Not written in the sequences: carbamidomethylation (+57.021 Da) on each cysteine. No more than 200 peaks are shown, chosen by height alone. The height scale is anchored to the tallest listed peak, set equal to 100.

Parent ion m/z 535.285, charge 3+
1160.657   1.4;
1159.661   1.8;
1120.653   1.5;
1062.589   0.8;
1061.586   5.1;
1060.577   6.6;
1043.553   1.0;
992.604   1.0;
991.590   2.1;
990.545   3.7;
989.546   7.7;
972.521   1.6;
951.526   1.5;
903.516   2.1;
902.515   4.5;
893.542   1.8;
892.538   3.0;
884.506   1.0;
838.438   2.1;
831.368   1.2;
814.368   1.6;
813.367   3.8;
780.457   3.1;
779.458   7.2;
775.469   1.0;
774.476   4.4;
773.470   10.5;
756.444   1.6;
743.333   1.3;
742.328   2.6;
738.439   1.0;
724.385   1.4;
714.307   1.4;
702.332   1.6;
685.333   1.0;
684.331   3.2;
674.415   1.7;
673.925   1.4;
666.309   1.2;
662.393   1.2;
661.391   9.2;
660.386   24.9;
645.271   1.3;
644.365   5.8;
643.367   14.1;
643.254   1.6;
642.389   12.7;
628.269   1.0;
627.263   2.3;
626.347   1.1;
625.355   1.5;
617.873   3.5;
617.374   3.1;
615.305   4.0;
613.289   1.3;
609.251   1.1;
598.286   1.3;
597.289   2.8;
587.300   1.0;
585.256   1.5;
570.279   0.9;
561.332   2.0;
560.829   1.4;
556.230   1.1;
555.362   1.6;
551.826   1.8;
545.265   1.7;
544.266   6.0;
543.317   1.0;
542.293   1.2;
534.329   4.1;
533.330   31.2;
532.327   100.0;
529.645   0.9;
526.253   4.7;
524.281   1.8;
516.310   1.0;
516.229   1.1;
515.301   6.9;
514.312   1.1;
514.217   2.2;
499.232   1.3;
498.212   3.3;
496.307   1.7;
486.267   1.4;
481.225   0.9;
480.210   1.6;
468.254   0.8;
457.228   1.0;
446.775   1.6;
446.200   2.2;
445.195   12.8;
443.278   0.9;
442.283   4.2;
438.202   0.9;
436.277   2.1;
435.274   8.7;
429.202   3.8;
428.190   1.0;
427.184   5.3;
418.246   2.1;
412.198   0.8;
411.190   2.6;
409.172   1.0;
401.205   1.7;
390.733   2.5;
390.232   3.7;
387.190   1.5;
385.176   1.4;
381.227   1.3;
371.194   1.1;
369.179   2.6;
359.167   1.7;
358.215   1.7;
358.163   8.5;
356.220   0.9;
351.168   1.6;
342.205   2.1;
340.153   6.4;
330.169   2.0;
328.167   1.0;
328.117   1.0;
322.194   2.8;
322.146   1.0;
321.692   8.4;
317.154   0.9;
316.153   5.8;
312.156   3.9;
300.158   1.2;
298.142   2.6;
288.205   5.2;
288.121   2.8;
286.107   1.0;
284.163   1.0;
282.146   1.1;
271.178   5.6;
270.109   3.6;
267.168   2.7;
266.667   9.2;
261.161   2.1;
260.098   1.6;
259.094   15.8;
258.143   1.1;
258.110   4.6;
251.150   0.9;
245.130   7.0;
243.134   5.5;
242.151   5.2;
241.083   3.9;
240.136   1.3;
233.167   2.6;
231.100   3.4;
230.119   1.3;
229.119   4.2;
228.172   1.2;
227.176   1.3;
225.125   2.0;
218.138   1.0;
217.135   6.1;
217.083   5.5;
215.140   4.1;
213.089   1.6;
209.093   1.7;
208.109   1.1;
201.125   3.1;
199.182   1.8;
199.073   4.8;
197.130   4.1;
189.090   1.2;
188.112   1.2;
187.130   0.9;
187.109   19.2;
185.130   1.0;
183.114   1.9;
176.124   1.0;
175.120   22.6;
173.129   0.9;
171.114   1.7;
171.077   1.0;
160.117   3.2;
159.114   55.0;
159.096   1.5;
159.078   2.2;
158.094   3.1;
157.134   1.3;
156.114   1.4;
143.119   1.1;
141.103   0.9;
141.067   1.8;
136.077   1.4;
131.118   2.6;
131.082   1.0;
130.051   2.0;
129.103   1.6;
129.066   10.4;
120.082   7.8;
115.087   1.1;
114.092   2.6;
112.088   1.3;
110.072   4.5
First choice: SVEEVASEIQPFLR, probability 99%
Modifications: none
Formula: C71H114N18O24
Matched intensity: 71%
Cleavages seen: 12 of 13
Taxon: Homo sapiens
Fragment matches: y4 = 532.327 | a2 = 159.114 | y4 isotope = 533.330 | y5 = 660.386 | y1 = 175.120 | b2 = 187.109 | int EE = 259.094 | b4 = 445.195 | y6 = 773.470 | y4²⁺ = 266.667 | y5 isotope = 661.391 | y3 = 435.274 | int VEE = 358.163 | Imm-F = 120.082 | y8 = 989.546 | int PF = 245.130 | y4-NH3 = 515.301 | y9 = 1060.577 | int VEE-H2O = 340.153 | int PF-CO = 217.135 | b5 = 544.266 | b3 = 316.153 | y2-NH3 = 271.178 | int SE = 217.083 | int EI = 243.134 | b4-H2O = 427.184 | int IQ = 242.151 | y2 = 288.205 | y9 isotope = 1061.586 | int SE-H2O = 199.073 | b5-H2O = 526.253 | y7 = 902.515 | y6 isotope = 774.476 | int VE = 229.119 | int EI-CO = 215.140 | y4 2nd isotope = 534.329 | b6 = 615.305 | int SEI-H2O = 312.156 | int EE-H2O = 241.083 | b8-H2O = 813.367 | int EEVA = 429.202 | y8 isotope = 990.545 | int ASE-H2O = 270.109 | int EE-CO = 231.100 | a2 isotope = 160.117 | int VE-CO = 201.125 | y1-NH3 = 158.094 | b6-H2O = 597.289 | int ASE = 288.121 | y4²⁺ isotope = 267.168 | int FL-CO = 233.167 | b3-H2O = 298.142 | b4 isotope = 446.200 | int AS = 159.078 | y3-NH3 = 418.246 | int FL = 261.161 | y7 isotope = 903.516 | y3 isotope = 436.277 | int SEI = 330.169 | int EI-H2O = 225.125 | y10 = 1159.661 | int AS-H2O = 141.067 | b5 isotope = 545.265 | int PFL = 358.215 | int VA = 171.114 | int VEE isotope = 359.167 | int ASEI = 401.205 | y6-NH3 = 756.444 | y8-NH3 = 972.521 | b8-H2O isotope = 814.368 | int EE isotope = 260.098 | b7 = 702.332 | int EVAS = 387.190 | y8-H2O²⁺ = 486.267 | y10 isotope = 1160.657 | Imm-R-NH3 = 112.088 | y5 2nd isotope = 662.393 | b2 isotope = 188.112 | int SE-CO = 189.090 | int EVA = 300.158 | int EVA-H2O = 282.146 | int VA-CO = 143.119 | int EIQ = 371.194 | y9-NH3 = 1043.553 | int AS-CO = 131.082 | int PF-CO isotope = 218.138 | y4-NH3 isotope = 516.310 | y1 isotope = 176.124 | b4-H2O isotope = 428.190 | y7-H2O = 884.506 | b3 isotope = 317.154 | y9 2nd isotope = 1062.589

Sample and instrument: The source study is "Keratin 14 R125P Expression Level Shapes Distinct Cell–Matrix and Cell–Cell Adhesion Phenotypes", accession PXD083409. Sample source (organism): Homo sapiens. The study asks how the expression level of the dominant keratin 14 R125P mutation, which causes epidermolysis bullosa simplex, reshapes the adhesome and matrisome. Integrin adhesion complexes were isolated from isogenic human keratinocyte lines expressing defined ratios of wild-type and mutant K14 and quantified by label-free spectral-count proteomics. Experimental condition: material: integrin adhesion complexes from keratinocytes; time: 72 h culture; extract: DTBP-crosslinked integrin adhesion complex isolation, in-gel trypsin digestion. The enzyme used for digestion was trypsin. MS used: Q Exactive HF.